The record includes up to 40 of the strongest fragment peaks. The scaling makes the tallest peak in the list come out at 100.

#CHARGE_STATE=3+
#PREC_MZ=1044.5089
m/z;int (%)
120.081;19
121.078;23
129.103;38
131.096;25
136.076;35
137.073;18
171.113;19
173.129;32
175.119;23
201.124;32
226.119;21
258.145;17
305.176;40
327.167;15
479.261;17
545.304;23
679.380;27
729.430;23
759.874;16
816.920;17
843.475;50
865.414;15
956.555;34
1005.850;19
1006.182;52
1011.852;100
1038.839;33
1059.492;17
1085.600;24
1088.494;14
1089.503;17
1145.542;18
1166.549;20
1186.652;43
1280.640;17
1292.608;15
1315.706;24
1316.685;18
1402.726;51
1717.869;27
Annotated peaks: immonium F 120.081 | LG internal 171.113 | a2 173.129 | y1 175.119 | b2 201.124 | b3 258.145 | b4-H3PO4 327.167 | y4 545.304 | y6 729.430 | b14-H3PO4^2 759.874 | y7 843.475 | b15^2 865.414 | y8 956.555 | prec-H3PO4^3 1011.852 | prec-NH3^3 1038.839 | y9 1085.600 | b19^2 1088.494 | y10 1186.652 | y22^2 1280.640 | y11 1315.706 | b12-H3PO4 1316.685 | y12 1402.726 | y15 1717.869
Likeliest peptide: SLGS[Phospho]FKEETNKISDLSETELNALQELR (more likely than not, 70%) or SLGSFKEET[Phospho]NKISDLSETELNALQELR (less likely, 20%) or SLGSFKEETNKIS[Phospho]DLSETELNALQELR (less likely, 5%)
These differ only in where the modification sits.
Protein: Patellin-5 (PATL5, Q9M0R2)
Position in protein: 287-313
Observed mass: 3130.505 Da

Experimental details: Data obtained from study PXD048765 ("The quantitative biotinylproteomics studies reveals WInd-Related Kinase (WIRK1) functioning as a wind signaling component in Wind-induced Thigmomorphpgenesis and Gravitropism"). Sample organism: Arabidopsis thaliana. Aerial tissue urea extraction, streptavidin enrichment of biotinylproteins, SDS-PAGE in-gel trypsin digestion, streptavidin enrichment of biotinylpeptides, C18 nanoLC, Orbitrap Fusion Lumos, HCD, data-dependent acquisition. Experimental condition: material: aerial parts; treatment: wind 4 m/s for 5 min; genotype: MKK2-TurboID transgenic. Measurements were performed with Orbitrap Fusion Lumos as the instrument.